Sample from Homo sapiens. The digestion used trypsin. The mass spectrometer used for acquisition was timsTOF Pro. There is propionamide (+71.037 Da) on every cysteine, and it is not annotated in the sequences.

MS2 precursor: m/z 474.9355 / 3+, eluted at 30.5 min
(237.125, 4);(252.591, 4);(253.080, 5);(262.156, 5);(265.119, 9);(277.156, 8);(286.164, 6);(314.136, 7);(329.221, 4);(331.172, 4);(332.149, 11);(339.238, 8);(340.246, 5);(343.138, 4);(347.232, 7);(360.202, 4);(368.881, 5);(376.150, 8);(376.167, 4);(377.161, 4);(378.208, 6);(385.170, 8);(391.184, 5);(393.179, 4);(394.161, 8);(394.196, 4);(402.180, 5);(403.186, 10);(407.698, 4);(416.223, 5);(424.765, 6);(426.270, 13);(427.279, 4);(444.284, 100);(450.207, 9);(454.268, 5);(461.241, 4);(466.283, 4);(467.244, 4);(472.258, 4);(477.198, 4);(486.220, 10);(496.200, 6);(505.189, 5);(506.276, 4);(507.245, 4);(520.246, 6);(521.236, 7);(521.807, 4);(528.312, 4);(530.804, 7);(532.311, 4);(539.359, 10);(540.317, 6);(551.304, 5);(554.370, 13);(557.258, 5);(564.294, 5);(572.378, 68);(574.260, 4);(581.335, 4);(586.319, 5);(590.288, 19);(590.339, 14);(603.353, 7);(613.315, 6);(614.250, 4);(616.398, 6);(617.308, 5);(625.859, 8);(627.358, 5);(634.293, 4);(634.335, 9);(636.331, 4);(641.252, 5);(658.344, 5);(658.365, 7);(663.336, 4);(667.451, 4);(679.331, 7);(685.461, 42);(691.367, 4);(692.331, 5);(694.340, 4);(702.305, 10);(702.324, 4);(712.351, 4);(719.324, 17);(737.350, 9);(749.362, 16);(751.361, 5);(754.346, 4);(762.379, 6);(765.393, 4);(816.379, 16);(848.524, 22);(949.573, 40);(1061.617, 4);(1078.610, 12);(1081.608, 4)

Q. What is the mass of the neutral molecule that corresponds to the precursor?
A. 1421.785 Da, i.e. (m/z − 1.00728) × 3.

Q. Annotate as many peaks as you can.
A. 444.284 y(4), 572.378 y(5), 685.461 y(6), 949.573 y(8), 848.524 y(7), 590.339 y(10)^2, 554.370 y(5)-18, 426.270 y(4)-18, 1078.610 y(9), 332.149 internal TET, 403.186 internal TATE, 265.119 internal TY, 277.156 internal YI, 376.150 internal ETY-18, 394.161 internal ETY, 625.859 y(11)^2, 339.238 internal IKP, 314.136 internal TET-18, 530.804 y(9)-18^2, 347.232 y(3), 424.765 y(7)^2, 586.319 b(11)-18^2, 557.258 b(6)-18, 237.125 internal TY-28, 667.451 y(6)-18, 507.245 internal ETYI, 329.221 y(3)-18, 581.335 y(10)-18^2, 466.283 y(8)-18^2

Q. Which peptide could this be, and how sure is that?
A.
- ATATETYIKPISK [firm]

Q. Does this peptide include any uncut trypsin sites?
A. No missed sites.

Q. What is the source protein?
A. Unconventional myosin-Va (MYO5A, Q9Y4I1), residues 381 to 393.

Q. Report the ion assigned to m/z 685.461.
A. Assignment for m/z 685.461: y(6), i.e. the last 6 residues (IKPISK), charge 1+.